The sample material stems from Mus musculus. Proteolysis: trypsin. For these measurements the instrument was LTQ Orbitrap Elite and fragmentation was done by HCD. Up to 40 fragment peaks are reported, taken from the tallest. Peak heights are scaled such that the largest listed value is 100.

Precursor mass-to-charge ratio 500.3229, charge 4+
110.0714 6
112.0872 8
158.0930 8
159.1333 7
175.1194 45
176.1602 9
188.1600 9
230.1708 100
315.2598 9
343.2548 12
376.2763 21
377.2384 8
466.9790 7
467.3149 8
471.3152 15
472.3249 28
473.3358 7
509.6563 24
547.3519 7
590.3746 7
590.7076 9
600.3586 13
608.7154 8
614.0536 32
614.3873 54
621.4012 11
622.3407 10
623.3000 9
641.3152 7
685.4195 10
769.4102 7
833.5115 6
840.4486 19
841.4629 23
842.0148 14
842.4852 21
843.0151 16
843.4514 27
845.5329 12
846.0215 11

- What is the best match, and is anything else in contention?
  {"(+229.16)-LQEPK(+229.16)K(+229.16)DLIAR": 0.99}

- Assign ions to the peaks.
  175.1194 y1 | 472.3249 y4 | 466.9790 y8^3 | 343.2548 b1 | 471.3152 b2 | 600.3586 b3 | 509.6563 b7^3 | 547.3519 b8^3 | 158.0930 y1-17 | 315.2598 a1 | 112.0872 imm. R-17 | 230.1708 cleaved tag | 467.3149 y8^3 13C